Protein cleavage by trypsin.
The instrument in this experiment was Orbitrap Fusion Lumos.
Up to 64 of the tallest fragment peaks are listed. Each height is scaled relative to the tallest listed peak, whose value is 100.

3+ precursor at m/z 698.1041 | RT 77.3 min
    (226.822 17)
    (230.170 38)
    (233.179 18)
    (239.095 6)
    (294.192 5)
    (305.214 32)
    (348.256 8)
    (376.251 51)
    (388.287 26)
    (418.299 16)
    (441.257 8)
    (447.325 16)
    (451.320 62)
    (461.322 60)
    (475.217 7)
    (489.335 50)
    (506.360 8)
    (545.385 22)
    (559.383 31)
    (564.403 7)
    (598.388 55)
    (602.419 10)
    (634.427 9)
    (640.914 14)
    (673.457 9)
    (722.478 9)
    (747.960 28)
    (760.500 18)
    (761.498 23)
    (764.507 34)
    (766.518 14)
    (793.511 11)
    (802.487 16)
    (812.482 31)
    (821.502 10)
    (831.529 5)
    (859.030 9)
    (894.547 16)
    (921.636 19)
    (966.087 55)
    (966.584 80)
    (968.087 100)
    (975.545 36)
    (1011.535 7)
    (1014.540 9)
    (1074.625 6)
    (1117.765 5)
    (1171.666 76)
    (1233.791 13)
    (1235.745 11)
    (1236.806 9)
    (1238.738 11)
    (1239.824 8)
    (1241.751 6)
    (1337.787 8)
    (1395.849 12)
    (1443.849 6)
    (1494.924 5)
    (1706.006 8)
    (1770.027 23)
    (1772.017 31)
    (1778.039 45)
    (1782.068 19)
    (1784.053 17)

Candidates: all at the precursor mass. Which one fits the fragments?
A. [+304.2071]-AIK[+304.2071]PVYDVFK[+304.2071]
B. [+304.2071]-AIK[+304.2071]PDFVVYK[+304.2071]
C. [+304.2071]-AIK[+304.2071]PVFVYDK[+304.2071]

Choice A ([+304.2071]-AIK[+304.2071]PVYDVFK[+304.2071]). Matching b and y ions: 18 for A, 10 for B and 13 for C.

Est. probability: 99%
Fragment assignments:
mz,ion
451.320,y1
598.388,y2
812.482,y4
975.545,y5
1171.666,y7
802.487,y8^2
859.030,y9^2
376.251,b1
489.335,b2
921.636,b3
461.322,b3^2
1117.765,b5
559.383,b5^2
640.914,b6^2
1395.849,b7
1494.924,b8
747.960,b8^2
821.502,b9^2
348.256,a1
475.217,internal PVYD
305.214,whole tag
Likely interfering peptide: [+304.2071]-LALASALK[+304.2071], 2+, precursor 697.96. Ions: y2 564.403, b3 602.419, b4 673.457, y5 793.511, b6 831.529